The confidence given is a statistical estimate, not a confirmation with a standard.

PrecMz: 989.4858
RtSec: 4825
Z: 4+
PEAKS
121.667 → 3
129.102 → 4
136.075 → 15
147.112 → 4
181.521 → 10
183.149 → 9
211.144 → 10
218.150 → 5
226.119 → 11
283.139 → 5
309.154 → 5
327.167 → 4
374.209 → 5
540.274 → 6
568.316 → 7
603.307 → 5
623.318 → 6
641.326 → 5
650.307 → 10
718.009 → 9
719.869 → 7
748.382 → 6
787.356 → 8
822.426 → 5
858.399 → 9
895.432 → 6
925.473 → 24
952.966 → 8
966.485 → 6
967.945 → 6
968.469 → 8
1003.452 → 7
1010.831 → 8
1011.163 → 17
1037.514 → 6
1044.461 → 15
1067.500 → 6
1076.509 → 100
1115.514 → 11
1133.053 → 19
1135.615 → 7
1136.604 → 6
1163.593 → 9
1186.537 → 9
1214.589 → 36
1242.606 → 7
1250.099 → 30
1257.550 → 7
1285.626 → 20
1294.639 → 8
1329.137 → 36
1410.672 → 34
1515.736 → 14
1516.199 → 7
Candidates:
  VSAGPQTLGNPLYSAAYLPGC[Carbamidomethyl]RPEVVAAAGEAHSSEEAK | almost certain, 99%
Elemental formula: C171H268N48O58S
Monoisotopic mass: 3953.9218 Da
Cleavages seen: 18 of 38
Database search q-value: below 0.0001
Protein match: Transmembrane protein (TGME49_222400, S8GJP5)
Residues: 55-93
Annotation: {"129.102": "y1-18", "136.075": "imm Y", "147.112": "y1", "183.149": "internal PL-28", "211.144": "internal PL", "218.150": "y2", "226.119": "internal PQ", "283.139": "internal GPQ", "309.154": "internal PQT-18", "327.167": "internal PQT", "374.209": "internal PLY", "540.274": "b6", "623.318": "b7-18", "641.326": "b7", "650.307": "y6", "718.009": "y21^3", "787.356": "y7", "858.399": "y8", "925.473": "b10", "1010.831": "y29^3", "1011.163": "y29^3 13C", "1044.461": "y10", "1067.500": "y21-18^2", "1076.509": "y21^2", "1115.514": "y11", "1133.053": "y22^2", "1135.615": "b12", "1186.537": "y12", "1214.589": "y23^2", "1250.099": "y24^2", "1285.626": "y25^2", "1329.137": "y26^2", "1410.672": "y27^2", "1515.736": "y29^2"}

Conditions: Sample organism: Toxoplasma gondii ME49. Sample details: strain: ME49; extract: in-gel tryptic digest. The digesting enzyme was trypsin. Acquisition instrument: Orbitrap Eclipse.